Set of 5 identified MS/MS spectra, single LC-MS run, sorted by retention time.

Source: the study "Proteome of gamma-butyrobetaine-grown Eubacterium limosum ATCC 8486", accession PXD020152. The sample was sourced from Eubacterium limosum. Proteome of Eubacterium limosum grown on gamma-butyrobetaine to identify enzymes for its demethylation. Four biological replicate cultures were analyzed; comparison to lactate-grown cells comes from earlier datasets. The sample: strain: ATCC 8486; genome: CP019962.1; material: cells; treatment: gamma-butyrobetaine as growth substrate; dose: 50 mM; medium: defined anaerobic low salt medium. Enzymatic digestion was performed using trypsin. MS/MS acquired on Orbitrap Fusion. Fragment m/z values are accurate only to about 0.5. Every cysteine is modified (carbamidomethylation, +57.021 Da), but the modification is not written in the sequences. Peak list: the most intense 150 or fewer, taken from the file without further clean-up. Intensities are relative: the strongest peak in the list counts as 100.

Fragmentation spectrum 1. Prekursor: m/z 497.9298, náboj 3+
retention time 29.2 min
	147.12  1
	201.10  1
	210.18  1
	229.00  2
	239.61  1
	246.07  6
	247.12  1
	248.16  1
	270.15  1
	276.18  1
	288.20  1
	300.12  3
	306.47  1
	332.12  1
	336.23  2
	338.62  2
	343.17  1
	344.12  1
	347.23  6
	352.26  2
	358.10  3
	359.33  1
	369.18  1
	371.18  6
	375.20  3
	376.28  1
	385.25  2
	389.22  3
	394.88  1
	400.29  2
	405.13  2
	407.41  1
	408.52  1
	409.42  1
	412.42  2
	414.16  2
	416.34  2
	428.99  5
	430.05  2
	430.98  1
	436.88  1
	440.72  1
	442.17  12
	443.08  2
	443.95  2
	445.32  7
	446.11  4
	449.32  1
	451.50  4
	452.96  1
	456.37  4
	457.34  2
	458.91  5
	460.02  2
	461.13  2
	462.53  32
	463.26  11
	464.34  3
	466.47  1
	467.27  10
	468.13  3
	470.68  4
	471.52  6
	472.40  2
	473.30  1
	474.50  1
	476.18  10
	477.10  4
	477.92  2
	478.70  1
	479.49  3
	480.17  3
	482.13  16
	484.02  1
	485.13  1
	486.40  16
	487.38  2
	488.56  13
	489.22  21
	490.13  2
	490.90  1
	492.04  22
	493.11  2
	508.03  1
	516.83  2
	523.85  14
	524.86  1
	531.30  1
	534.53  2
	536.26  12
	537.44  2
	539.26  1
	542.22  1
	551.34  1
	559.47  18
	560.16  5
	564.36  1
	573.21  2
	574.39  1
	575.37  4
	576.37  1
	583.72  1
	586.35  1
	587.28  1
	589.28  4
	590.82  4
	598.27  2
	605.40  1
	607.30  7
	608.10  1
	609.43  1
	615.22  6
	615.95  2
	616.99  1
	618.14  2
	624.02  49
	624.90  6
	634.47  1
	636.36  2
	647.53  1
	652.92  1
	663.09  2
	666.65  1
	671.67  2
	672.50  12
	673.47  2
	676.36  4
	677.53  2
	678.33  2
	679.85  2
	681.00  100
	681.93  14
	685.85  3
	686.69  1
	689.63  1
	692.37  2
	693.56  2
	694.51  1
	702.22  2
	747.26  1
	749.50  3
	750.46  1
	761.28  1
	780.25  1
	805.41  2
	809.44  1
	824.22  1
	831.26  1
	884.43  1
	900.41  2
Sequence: MNEALKETLDSIK
Confidence in the match: 99%
Alternatives: none found
Mods: none
Calculated mass: 1490.7650 Da
Precursor mass error: +1.7 ppm
Peak labels: 246.07 b2, 375.20 b3, 445.32 y4-NH3, 462.53 y4, 467.27 y8^2+, 492.04 parent-H2O^3+, 523.85 y9^2+, 559.47 y10^2+ or b5, 575.37 y5, 576.37 y5 iso1, 624.02 y11^2+, 676.36 y6, 677.53 y6 iso1, 681.00 y12^2+

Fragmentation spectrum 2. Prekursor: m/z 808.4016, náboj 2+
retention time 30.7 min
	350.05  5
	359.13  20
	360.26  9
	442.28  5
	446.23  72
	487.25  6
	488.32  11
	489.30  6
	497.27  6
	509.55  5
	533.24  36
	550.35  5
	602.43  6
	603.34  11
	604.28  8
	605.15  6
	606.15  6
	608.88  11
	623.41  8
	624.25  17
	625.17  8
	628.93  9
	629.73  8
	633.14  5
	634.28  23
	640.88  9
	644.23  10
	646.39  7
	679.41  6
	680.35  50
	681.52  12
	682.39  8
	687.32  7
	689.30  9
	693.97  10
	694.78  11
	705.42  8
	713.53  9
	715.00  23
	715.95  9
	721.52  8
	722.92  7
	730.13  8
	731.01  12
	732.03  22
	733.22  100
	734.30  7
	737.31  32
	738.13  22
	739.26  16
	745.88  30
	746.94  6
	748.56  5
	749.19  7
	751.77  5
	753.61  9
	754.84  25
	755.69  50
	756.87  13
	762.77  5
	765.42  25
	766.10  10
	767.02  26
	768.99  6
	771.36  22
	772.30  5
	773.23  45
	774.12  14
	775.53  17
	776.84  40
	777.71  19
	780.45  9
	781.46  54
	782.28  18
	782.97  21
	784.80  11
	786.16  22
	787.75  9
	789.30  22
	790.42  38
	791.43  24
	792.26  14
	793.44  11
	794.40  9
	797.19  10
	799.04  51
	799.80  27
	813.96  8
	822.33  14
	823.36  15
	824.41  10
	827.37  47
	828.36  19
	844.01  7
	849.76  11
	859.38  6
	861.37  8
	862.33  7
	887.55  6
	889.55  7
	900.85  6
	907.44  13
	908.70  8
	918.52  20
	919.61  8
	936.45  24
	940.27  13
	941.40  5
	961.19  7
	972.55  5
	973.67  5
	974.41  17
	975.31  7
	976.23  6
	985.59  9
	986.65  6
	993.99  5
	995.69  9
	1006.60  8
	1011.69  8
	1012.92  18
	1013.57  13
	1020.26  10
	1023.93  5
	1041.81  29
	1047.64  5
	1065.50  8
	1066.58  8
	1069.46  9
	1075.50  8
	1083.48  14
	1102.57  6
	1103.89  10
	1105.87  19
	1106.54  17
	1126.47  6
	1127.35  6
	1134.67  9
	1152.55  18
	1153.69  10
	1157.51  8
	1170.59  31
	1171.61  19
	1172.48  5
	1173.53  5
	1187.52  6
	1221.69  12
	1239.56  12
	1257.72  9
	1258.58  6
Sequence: GTVTTSEIFFSSPSR
Confidence in the match: 99%
Alternatives: none found
Mods: none
Calculated mass: 1614.7890 Da
Precursor mass error: -0.2 ppm
Peak labels: 359.13 b4 or y3, 442.28 b5-H2O, 446.23 y4, 533.24 y5, 680.35 y6, 681.52 y6 iso1, 771.36 b8-H2O, 772.30 b8-H2O iso1, 789.30 b8, 799.04 parent-H2O^2+, 827.37 y7, 828.36 y7 iso1, 936.45 b9, 1065.50 b10-H2O, 1069.46 y9, 1083.48 b10, 1152.55 b11-H2O, 1153.69 b11-H2O iso1, 1170.59 b11, 1171.61 b11 iso1, 1239.56 b12-H2O or y11-H2O, 1257.72 y11 or b12

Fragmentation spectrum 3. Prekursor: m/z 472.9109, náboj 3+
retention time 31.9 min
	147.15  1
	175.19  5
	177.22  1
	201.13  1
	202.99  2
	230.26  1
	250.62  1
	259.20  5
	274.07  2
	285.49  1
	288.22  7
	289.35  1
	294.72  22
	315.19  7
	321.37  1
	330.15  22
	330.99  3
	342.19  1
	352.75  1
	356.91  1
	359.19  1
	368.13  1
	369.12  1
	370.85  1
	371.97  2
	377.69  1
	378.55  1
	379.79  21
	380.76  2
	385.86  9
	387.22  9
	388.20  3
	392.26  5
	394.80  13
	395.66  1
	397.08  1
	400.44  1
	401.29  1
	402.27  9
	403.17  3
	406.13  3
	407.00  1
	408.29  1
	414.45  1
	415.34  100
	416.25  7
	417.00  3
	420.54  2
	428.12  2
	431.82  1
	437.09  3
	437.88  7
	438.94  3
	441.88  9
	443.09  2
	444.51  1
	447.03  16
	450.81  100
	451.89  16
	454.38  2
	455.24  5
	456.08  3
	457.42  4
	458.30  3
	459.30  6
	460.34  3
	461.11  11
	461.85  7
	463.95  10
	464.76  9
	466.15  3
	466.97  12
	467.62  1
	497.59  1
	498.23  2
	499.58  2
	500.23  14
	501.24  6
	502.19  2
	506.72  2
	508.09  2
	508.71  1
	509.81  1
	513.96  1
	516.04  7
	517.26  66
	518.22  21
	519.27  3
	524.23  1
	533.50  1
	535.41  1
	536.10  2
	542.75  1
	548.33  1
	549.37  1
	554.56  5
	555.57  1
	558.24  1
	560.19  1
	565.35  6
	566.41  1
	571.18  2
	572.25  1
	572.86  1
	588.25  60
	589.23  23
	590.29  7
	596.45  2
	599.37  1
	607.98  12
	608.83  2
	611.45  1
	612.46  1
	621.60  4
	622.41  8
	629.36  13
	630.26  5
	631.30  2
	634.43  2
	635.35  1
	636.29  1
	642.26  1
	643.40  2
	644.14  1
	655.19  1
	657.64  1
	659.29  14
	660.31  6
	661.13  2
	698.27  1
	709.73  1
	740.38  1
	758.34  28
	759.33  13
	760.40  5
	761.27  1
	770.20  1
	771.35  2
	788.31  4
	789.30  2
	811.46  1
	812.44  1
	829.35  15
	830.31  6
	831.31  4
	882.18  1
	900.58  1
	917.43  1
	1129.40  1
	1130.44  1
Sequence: MAAIIEEAADNIR
Confidence in the match: 99%
Alternatives: none found
Mods: none
Calculated mass: 1415.7079 Da
Precursor mass error: +2.1 ppm
Protein: Histidinol dehydrogenase (hisD, A0AAC9QSJ8)
Position in protein: 79-91
Peak labels: 288.22 y2, 294.72 y5^2+, 315.19 b6^2+, 330.15 y6^2+, 379.79 b7^2+, 385.86 y7-H2O^2+, 387.22 b4, 388.20 b4 iso1, 394.80 y7^2+, 402.27 y3, 403.17 y3 iso1, 415.34 b8^2+, 441.88 b9-H2O^2+, 450.81 b9^2+, 459.30 y8^2+, 466.97 parent-H2O^3+, 500.23 b5, 501.24 b5 iso1, 517.26 y4, 518.22 y4 iso1, 565.35 b11^2+, 588.25 y5, 589.23 y5 iso1, 607.98 y11^2+, 629.36 b6, 630.26 b6 iso1, 643.40 y12^2+, 659.29 y6, 660.31 y6 iso1, 758.34 b7, 759.33 b7 iso1, 771.35 y7-NH3, 788.31 y7, 789.30 y7 iso1, 829.35 b8, 830.31 b8 iso1

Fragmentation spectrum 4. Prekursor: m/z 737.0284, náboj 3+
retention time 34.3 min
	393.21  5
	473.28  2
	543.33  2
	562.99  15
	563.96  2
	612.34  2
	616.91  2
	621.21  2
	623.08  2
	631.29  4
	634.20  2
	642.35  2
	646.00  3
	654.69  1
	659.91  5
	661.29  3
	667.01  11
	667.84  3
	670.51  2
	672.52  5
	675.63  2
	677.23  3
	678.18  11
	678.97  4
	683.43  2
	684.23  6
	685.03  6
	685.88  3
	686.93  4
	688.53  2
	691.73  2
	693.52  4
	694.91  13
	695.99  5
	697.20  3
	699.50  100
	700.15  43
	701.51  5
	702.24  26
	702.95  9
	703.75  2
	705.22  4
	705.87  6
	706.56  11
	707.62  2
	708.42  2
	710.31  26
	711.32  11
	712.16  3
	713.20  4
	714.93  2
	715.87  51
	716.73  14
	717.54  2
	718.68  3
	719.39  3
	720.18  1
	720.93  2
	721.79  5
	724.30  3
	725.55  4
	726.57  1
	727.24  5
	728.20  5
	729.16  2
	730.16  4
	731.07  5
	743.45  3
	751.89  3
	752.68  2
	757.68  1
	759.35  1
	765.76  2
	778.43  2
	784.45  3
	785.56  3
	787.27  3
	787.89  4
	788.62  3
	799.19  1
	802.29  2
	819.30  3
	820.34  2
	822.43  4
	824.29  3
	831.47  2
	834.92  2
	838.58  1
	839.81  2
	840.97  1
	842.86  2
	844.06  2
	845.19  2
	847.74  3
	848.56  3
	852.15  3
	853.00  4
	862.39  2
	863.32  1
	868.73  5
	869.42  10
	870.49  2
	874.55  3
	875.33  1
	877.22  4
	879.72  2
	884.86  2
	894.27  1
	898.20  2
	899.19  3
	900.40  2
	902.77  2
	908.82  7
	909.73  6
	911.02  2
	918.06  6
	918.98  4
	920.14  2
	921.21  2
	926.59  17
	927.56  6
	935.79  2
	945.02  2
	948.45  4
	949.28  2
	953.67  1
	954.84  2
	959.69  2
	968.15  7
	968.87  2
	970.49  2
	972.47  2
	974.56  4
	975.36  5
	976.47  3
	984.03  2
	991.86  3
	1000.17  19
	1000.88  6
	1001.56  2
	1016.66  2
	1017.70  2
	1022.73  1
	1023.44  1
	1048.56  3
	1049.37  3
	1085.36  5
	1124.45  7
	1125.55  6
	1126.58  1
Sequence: LPM[Oxidation]DYALQHPQDYLDVFK
Confidence in the match: 99%
Alternatives: none found
Mods: oxidation on M3
Calculated mass: 2208.0561 Da
Precursor mass error: +3.3 ppm
Protein: Ribulokinase (araB, A0AAC9QUT7)
Position in protein: 50-67
Peak labels: 393.21 y3, 562.99 y9^2+, 667.01 y16^3+, 699.50 y17^3+, 784.45 y6, 869.42 y14^2+, 926.59 y15^2+, 948.45 b8, 949.28 b8 iso1, 1000.17 y16^2+

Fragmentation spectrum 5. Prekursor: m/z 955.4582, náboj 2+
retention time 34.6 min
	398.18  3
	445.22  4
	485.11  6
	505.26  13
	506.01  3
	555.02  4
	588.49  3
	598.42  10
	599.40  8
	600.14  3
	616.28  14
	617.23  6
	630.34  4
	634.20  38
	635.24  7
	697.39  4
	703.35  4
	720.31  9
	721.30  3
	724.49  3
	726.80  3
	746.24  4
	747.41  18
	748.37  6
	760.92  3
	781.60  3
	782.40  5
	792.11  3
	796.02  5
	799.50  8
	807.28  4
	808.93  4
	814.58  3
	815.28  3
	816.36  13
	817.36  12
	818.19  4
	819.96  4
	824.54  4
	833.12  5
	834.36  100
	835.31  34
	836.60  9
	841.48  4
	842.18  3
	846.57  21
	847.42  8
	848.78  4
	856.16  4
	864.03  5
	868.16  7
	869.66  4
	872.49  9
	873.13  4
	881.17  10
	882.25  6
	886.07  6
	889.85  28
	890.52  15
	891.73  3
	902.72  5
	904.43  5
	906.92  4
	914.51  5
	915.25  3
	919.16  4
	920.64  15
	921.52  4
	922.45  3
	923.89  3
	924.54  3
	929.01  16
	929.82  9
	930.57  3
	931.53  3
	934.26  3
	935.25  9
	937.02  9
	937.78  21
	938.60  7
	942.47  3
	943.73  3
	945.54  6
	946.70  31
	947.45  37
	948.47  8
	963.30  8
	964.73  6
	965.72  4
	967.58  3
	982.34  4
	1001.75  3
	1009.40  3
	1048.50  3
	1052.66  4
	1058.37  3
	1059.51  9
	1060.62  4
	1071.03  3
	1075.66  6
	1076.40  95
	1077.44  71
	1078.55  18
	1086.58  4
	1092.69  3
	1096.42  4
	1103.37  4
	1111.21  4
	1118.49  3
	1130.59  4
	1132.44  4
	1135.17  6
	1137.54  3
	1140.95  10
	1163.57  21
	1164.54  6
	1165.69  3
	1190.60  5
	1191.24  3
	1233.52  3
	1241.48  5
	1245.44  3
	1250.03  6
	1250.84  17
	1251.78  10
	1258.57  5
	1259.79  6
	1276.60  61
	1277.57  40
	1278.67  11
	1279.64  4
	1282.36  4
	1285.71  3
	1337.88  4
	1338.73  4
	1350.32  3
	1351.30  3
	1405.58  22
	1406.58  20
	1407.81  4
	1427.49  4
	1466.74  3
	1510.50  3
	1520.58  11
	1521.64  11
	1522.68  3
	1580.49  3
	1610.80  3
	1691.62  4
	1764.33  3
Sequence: DLTDKFNEISIEDGNSL
Confidence in the match: 99%
Alternatives: none found
Mods: none
Calculated mass: 1908.8953 Da
Precursor mass error: +3.4 ppm
Peak labels: 445.22 b4, 505.26 y5, 616.28 y6-H2O, 634.20 y6, 635.24 y6 iso1, 720.31 b6, 721.30 b6 iso1, 747.41 y7, 748.37 y7 iso1, 816.36 b7-H2O or y8-H2O, 834.36 y8 or b7, 846.57 b15^2+, 889.85 b16^2+, 946.70 parent-H2O^2+, 947.45 y9, 948.47 y9 iso1, 1059.51 b9-NH3, 1060.62 b9-NH3 iso1, 1076.40 y10, 1077.44 y10 iso1, 1163.57 b10, 1164.54 b10 iso1, 1190.60 y11, 1258.57 b11-H2O, 1276.60 b11, 1277.57 b11 iso1, 1405.58 b12, 1406.58 b12 iso1, 1520.58 b13, 1521.64 b13 iso1